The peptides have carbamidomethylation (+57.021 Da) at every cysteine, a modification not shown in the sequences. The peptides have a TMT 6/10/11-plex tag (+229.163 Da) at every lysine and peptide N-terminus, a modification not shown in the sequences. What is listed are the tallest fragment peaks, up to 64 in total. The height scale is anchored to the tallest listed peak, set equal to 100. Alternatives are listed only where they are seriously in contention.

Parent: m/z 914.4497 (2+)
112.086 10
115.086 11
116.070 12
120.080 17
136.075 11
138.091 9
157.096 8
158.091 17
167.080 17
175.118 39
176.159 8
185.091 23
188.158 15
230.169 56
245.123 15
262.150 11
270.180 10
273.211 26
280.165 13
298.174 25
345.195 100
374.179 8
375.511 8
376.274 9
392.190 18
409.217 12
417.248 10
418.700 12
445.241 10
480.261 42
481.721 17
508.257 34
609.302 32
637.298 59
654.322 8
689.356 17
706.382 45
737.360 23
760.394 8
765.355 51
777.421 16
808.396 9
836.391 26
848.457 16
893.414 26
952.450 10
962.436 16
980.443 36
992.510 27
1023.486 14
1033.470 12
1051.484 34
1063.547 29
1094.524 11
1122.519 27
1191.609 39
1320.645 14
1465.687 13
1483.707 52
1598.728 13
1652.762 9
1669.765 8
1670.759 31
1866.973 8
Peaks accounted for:
immonium R-NH3: 112.086
immonium F: 120.080
immonium Y: 136.075
int. PS-CO: 157.096
y1-NH3: 158.091
int. PS-H2O: 167.080
y1: 175.118
int. PS: 185.091
tag ion: 230.169
y2-NH3: 245.123
y2: 262.150
int. PSI-H2O: 280.165
int. PSI: 298.174
b1: 345.195
y3-NH3: 392.190
y3: 409.217
int. PSIF: 445.241
a2: 480.261
b2: 508.257
a3: 609.302
b3: 637.298
y6-NH3: 689.356
y6: 706.382
a4: 737.360
y7-NH3: 760.394
b4: 765.355
y7: 777.421
a5: 808.396
b5: 836.391
y8: 848.457
b6: 893.414
a7: 952.450
b7-H2O: 962.436
b7: 980.443
y10: 992.510
a8: 1023.486
b8-H2O: 1033.470
b8: 1051.484
y11: 1063.547
a9: 1094.524
b9: 1122.519
y12: 1191.609
y13: 1320.645
y14-H2O: 1465.687
y14: 1483.707
Proposed peptide: DYEQAGSAAPSIFSR
Estimated confidence: 99%
Elemental formula: C77[13C]4H123N20[15N]O27
Calculated monoisotopic mass: 1826.9002 Da
Precursor error: -8.4 ppm
Cleavages seen: 12 of 14
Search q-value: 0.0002
Residues whose order the peaks leave open: P10-I12

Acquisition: The proteins were cleaved with trypsin. Which fragmentation method? HCD.